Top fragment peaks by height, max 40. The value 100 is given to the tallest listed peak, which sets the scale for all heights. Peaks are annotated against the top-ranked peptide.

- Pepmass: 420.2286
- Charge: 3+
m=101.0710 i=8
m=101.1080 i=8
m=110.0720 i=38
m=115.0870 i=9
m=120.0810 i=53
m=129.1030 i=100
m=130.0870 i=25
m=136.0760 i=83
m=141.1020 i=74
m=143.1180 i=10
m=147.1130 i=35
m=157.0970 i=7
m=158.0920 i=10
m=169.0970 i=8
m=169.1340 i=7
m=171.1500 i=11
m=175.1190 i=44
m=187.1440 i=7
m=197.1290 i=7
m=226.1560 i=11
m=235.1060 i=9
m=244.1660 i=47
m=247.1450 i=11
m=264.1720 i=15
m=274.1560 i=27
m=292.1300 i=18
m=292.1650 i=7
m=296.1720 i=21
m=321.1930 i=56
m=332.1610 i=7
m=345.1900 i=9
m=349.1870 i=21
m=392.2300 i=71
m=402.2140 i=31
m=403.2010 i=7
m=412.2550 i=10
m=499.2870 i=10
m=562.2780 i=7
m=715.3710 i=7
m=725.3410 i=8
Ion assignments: 101.07: Imm-Q, 101.11: Imm-K, 120.08: Imm-F, 129.10: y1-H2O+, 130.09: y1-NH3+, 141.10: b3-H2O++, 147.11: y1+, 226.16: y2-H2O+, 244.17: y2+, 345.19: b6++, 403.20: int. FASP, 412.26: y4+, 499.29: y5+
Peptide: VKADQFASPAPK
Assignment confidence: probable
Alternatives: none
Modifications: none
Monoisotopic mass: 1257.6717 Da
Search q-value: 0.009
From protein: NAD dependent epimerase/dehydratase (NCU00884, Q7SFE7)
Location: 279-290

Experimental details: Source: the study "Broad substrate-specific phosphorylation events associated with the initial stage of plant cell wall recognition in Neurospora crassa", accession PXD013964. Species of origin: Neurospora crassa. Conditions of this sample: strain: FGSC 2489; genotype: wild type; medium: Vogel's salts, pre-grown on 2% sucrose; treatment: D-galacturonic acid + L-rhamnose; dose: 1 mM each; time: 2 minute. The digesting enzyme was trypsin. Measurements were performed with Q Exactive as the instrument.